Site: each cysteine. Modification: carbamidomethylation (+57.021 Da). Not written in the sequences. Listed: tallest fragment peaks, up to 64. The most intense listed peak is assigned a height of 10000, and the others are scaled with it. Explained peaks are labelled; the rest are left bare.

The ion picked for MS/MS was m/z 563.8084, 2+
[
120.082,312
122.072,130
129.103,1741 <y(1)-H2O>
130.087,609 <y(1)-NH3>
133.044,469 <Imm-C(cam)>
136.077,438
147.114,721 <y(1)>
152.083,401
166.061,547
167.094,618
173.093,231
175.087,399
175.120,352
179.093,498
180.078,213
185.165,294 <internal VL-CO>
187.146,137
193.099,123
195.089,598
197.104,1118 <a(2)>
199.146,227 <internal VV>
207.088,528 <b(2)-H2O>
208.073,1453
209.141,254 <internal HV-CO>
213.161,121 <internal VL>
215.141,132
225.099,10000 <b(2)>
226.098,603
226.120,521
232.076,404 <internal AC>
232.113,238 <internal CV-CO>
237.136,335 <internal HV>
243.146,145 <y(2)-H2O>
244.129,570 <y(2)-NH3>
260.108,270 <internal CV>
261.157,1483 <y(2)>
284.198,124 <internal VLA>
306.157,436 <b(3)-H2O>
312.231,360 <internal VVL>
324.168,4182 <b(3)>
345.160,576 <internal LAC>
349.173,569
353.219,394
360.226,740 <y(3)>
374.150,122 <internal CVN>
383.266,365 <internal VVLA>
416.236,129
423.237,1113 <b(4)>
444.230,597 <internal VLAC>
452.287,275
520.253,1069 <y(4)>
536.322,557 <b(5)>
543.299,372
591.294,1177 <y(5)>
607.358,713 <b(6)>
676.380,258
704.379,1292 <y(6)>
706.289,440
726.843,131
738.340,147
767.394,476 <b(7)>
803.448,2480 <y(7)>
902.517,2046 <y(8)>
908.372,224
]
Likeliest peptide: SHVVLACVNK, almost certain
Mods: only the fixed ones; Formula: C48H83N15O14S; Explained intensity: 78%; Backbone bonds with an ion: 8 of 9; Order not fixed by the main ion series: S1-H2

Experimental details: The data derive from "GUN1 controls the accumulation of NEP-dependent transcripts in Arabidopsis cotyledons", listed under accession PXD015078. Taxon: Arabidopsis thaliana. Sample details: strain: Col-0; genotype: wild type; material: seedlings (cotyledons); treatment: none (no lincomycin); time: 6 days after sowing; extract: soluble protein fraction. Enzymatic digestion was performed using trypsin. These spectra were measured on Q Exactive.